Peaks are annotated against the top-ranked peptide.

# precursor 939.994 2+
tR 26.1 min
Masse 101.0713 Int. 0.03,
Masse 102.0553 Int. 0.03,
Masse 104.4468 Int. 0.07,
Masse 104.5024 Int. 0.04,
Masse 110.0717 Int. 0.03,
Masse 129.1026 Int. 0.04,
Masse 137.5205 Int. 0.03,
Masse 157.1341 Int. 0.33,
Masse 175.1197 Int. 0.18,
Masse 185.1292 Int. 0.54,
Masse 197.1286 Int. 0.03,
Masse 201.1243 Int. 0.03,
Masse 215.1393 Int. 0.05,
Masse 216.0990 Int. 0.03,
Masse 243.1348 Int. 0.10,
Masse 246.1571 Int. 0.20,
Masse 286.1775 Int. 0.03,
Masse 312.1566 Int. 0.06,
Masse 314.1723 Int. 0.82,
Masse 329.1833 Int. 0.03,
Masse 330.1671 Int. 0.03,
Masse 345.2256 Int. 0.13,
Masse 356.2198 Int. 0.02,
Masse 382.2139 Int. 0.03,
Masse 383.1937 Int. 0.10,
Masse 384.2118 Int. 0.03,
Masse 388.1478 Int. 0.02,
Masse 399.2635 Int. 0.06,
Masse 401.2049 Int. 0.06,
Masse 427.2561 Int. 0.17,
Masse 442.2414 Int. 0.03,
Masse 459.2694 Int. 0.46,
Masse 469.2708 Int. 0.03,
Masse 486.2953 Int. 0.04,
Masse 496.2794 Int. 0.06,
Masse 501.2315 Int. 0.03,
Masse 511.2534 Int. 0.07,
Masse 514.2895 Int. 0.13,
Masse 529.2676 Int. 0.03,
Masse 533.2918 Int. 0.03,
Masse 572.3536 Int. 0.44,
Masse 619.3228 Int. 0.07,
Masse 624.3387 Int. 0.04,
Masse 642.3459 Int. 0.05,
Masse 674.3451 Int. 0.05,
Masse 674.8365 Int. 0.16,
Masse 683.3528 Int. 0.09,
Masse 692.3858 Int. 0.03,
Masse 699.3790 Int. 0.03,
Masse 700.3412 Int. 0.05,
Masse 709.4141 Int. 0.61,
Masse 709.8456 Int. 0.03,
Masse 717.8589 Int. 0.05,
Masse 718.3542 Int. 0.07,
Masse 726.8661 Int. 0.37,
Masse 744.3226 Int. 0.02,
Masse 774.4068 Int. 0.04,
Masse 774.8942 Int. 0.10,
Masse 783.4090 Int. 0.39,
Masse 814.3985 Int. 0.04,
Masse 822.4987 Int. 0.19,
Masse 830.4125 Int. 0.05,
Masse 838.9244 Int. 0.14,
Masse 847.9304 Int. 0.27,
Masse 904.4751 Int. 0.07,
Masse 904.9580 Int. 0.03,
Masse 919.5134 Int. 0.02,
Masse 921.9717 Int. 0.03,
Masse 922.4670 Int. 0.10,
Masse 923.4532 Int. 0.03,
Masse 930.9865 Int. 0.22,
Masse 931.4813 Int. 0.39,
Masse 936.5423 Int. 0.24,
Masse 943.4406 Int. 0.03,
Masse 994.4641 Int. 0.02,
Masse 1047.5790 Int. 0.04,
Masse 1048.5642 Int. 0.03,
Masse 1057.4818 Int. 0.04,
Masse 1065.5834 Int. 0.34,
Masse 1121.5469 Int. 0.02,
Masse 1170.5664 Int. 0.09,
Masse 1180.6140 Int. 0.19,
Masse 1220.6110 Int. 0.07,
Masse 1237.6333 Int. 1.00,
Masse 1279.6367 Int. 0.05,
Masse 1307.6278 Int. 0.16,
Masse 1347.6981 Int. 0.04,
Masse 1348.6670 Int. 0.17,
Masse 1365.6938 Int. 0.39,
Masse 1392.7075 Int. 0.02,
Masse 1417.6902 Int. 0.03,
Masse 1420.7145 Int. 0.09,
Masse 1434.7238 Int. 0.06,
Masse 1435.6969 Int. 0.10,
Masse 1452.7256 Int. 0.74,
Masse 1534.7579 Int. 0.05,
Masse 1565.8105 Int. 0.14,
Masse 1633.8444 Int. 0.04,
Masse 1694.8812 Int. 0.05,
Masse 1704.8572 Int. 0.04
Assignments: 101.07 -> immonium Q; 102.06 -> immonium E; 110.07 -> immonium H; 157.13 -> a2; 175.12 -> y1; 185.13 -> b2; 201.12 -> int(LS); 215.14 -> int(LE-CO); 216.10 -> int(SQ); 243.13 -> int(LE); 246.16 -> y2; 286.18 -> a3; 312.16 -> int(ELS-H2O); 314.17 -> b3; 329.18 -> int(LSQ); 330.17 -> int(ELS); 345.23 -> y3; 356.22 -> int(LEL); 388.15 -> int(SQGD); 399.26 -> a4; 427.26 -> b4; 442.24 -> y4-NH3; 459.27 -> y4; 486.30 -> a5; 496.28 -> b5-H2O; 514.29 -> b5; 533.29 -> y9^2; 572.35 -> y5; 619.32 -> y11^2; 624.34 -> b6-H2O; 642.35 -> b6; 674.35 -> y12-H2O^2; 674.84 -> y12-NH3^2; 683.35 -> y12^2; 692.39 -> y6-NH3; 709.41 -> y6; 717.86 -> y13-H2O^2; 718.35 -> y13-NH3^2; 726.87 -> y13^2; 774.41 -> y14-H2O^2; 774.89 -> y14-NH3^2; 783.41 -> y14^2; 814.40 -> b8; 822.50 -> y7; 838.92 -> y15-H2O^2; 847.93 -> y15^2; 904.48 -> y16^2; 919.51 -> y8-NH3; 930.99 -> prec-H2O^2; 931.48 -> prec-NH3^2; 936.54 -> y8; 943.44 -> b9; 1047.58 -> y9-H2O; 1048.56 -> y9-NH3; 1057.48 -> b10; 1065.58 -> y9; 1170.57 -> b11; 1180.61 -> y10; 1220.61 -> y11-NH3; 1237.63 -> y11; 1279.64 -> a12; 1307.63 -> b12; 1348.67 -> y12-NH3; 1365.69 -> y12; 1420.71 -> b13; 1434.72 -> y13-H2O; 1435.70 -> y13-NH3; 1452.73 -> y13; 1534.76 -> b14; 1565.81 -> y14; 1704.86 -> b16
Putative peptide: ALELSQGDENLHLNVAR
Posterior probability: 99%
Elemental formula: C79H131N25O28
Monoisotopic mass: 1877.9595 Da
Source protein: TPR domain protein (DVU_0902, Q72DM7)
Residues: 199-215
Protein's organism: Nitratidesulfovibrio vulgaris
Measured neutral mass: 1877.973 Da

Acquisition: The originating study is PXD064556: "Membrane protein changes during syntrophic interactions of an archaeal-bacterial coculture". The study covers Nitratidesulfovibrio vulgaris str. Hildenborough and Methanococcus maripaludis S2. Experimental condition: material: whole cells; medium: CCMA medium, anaerobic, 37 °C; time: stationary phase. Cleavage enzyme: trypsin. The mass spectrometer used was Orbitrap Exploris 480, with HCD as the fragmentation method.